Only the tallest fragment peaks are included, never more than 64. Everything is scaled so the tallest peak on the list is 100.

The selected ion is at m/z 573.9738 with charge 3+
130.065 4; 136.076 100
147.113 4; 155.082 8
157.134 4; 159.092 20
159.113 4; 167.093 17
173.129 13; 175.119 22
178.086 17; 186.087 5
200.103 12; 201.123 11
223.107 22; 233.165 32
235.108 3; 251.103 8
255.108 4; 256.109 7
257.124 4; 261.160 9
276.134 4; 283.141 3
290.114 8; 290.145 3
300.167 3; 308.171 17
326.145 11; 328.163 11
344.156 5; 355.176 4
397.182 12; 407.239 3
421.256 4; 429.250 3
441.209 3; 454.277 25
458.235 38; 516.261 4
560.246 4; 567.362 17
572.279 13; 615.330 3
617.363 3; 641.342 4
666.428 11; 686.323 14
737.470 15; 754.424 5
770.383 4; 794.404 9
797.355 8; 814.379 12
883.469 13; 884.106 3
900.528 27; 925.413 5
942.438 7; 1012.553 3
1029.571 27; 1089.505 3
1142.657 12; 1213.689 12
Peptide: YSGAGAAIEYAVLH[+57.0215]LK (prob. 0.70); or other (prob. 0.30)
Measured neutral mass: 1718.900 Da
Fragment ions: y1 at 147.113, y3 at 454.277, y4 at 567.362, y5 at 666.428, y6 at 737.470, y7 at 900.528, y8 at 1029.571, y9 at 1142.657, y10 at 1213.689, b2 at 251.103, y8-17 at 1012.553, b3-18 at 290.114, b7-18 at 560.246, a2 at 223.107, int(GAG) at 186.087, int(AGA) at 200.103, int(YA) at 235.108, int(GAGA) at 257.124, int(LH[+57.0215]) at 308.171, int(VLH[+57.0215]) at 407.239, int(LH[+57.0215]L) at 421.256, Imm-Y at 136.076

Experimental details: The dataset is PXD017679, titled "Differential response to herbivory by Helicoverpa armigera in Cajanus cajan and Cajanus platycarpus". Sample: Cajanus cajan. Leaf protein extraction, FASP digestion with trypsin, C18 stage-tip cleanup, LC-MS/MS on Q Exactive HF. The sample: material: leaf. Proteins were digested with trypsin. Acquisition instrument: Q Exactive HF.